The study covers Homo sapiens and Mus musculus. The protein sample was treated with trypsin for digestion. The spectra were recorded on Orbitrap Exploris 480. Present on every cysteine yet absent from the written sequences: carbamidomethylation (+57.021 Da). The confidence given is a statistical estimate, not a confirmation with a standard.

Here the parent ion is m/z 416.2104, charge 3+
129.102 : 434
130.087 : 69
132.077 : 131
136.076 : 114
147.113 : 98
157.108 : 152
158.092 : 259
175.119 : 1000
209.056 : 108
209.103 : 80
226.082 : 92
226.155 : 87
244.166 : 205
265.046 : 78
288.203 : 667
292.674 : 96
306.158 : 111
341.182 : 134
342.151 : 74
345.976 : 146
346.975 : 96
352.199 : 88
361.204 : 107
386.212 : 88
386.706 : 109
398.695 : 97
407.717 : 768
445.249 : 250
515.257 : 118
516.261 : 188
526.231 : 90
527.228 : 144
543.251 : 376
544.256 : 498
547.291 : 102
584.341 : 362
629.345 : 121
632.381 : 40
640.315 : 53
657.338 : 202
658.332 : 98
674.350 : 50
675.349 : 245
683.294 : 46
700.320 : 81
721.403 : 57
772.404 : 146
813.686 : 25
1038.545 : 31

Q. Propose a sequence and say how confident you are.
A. NQDPAHPDKPK [very high, 99%]

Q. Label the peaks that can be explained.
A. y1+ (147.113), y2+ (244.166), y5+ (584.341), y5++ (292.674), y6+ (721.403), y6++ (361.204), y8++ (445.249), b5+ (526.231), y1-H2O+ (129.102), y1-NH3+ (130.087), y2-H2O+ (226.155), y6-H2O++ (352.199), b2-NH3+ (226.082)

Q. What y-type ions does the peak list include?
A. y1, y2, y5, y6 and y8.

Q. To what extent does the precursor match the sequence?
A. The calculated m/z is 416.2107, so the error is -0.7 ppm.

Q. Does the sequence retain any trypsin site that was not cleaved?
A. None were missed.